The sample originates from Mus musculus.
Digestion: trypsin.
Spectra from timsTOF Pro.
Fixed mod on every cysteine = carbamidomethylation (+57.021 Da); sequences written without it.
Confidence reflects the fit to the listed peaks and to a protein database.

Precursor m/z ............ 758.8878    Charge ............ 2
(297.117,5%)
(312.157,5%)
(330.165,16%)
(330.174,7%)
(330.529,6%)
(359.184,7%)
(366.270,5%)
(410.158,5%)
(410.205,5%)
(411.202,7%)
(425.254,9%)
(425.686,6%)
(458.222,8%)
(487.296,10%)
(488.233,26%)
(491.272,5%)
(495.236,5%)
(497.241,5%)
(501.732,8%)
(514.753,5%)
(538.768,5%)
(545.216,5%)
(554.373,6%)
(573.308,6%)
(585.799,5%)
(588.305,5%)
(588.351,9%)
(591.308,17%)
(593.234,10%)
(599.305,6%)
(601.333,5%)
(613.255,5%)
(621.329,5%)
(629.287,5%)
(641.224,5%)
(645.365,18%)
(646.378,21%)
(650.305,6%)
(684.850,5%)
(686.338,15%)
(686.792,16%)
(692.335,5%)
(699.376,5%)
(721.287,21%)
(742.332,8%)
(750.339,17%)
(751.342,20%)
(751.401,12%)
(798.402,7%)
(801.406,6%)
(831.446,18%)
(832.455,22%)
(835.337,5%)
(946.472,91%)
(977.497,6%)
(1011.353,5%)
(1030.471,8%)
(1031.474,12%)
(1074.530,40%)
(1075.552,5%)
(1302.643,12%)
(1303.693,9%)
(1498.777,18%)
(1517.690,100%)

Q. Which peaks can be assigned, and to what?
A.
| m/z | ion |
|---|---|
| 487.296 | y4 |
| 588.351 | y5 +T |
| 645.365 | y6 +G |
| 831.446 | y7 +W |
| 946.472 | y8 +D |
| 1074.530 | y9 +Q |
| 1302.643 | y11 +DL |
| 330.165 | b3 +TLD |
| 686.338 | b6 +LQD |
| 1030.471 | b9 +WGT |
| 585.799 | y10-NH3²⁺ |
| 312.157 | b3-H2O |

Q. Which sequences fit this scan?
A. TLDLQDWGTALQR
Posterior probability: 99%

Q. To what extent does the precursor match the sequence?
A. -4.7 ppm, based on a calculated m/z of 758.8914.